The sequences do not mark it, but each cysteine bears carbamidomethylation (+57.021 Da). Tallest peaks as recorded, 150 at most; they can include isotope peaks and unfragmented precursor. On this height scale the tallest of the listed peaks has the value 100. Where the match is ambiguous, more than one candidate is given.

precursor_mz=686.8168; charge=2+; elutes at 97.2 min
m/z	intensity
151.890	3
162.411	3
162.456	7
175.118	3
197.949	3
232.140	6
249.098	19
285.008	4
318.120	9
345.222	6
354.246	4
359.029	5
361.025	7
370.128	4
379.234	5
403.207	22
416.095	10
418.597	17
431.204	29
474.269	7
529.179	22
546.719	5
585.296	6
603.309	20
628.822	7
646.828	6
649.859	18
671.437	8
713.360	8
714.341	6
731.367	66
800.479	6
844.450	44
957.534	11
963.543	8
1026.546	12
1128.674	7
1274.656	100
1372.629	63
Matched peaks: 175.12 (y1); 232.14 (y2); 345.22 (y3); 474.27 (y4); 603.31 (y5); 731.37 (y6); 844.45 (y7); 957.53 (y8); 249.10 (b2); 416.10 (b3); 529.18 (b4); 585.30 (y5-H2O); 713.36 (y6-H2O); 714.34 (y6-NH3); 1026.55 (y9-H3PO4); 318.12 (b3-H3PO4); 431.20 (b4-H3PO4); 1372.63 (precursor)
Peptide: [Gln->pyro-Glu]-QHS[Phospho]LLQEELGR, 99%
Modifications: cyclisation to pyroglutamate on the N-terminus and phosphorylation on S3; Formula: C55H90N17O22P; Theoretical neutral mass: 1371.6184 Da; Precursor mass error: +0.5 ppm; Intensity explained: 58%; Cleavages seen: 9 of 10; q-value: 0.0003

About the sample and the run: Taxon: Carassius carassius. The sample: material: brain; extract: phosphopeptides (TiO2 enrichment). Protein digestion was performed with trypsin. Acquisition was done on Q Exactive.